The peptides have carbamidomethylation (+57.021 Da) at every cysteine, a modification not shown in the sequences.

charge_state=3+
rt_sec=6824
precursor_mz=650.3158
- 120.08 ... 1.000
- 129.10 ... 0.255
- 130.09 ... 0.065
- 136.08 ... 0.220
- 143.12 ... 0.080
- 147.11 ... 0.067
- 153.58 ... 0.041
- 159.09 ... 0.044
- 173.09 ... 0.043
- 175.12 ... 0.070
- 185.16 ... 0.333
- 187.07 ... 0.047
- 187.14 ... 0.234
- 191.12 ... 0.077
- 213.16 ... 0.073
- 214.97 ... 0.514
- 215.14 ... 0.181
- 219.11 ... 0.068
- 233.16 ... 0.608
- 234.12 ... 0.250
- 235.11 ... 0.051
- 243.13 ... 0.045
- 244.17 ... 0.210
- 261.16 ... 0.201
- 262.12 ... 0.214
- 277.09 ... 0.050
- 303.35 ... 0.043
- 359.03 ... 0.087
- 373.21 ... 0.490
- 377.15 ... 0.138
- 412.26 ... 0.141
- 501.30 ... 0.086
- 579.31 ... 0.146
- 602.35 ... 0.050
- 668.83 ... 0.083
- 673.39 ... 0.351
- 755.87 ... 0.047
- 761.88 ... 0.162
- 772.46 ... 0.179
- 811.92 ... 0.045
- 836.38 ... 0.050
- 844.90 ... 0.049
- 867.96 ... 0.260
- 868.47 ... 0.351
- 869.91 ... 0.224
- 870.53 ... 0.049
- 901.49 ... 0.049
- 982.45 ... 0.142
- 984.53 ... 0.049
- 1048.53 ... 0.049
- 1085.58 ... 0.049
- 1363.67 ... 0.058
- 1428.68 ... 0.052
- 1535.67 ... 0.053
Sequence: LFNFDYTM[Oxidation]EVATKPEK
Probability: 0.99
Mods: oxidation on M8
Monoisotopic mass: 1947.9288 Da
Error: -1.7 ppm
Share of listed intensity explained: 54%
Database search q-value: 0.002
Residues the ladder does not order: L1-F2, N3-T7, P14-E15
Ion assignments:
imm F	120.08
y1-H2O+	129.10
y1-NH3+	130.09
imm Y	136.08
y1+	147.11
int(AT)	173.09
a2+	233.16
int(FN-CO)	234.12
b2+	261.16
int(FN)	262.12
int(M[Oxidation]E)	277.09
y3+	373.21
int(NFD)	377.15
y4+	501.30
y5+	602.35
y6+	673.39
y7+	772.46
y14-NH3++	836.38
y14++	844.90
y8+	901.49
y9-CH4SO+	984.53
y9+	1048.53
y10-CH4SO+	1085.58
y12-CH4SO+	1363.67

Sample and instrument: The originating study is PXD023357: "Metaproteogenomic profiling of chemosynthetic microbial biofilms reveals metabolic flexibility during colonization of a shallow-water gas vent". Sample details: organism: microbial mat metagenome (Epsilon- and Gammaproteobacteria); material: filamentous microbial biofilm; setting: shallow-water marine gas vent, about 3 m depth; extract: total protein, Laemmli buffer and urea, in-gel trypsin digest; method: label-free nanoLC-MS/MS, C18, Q Exactive HF, data-dependent acquisition. Digested with trypsin.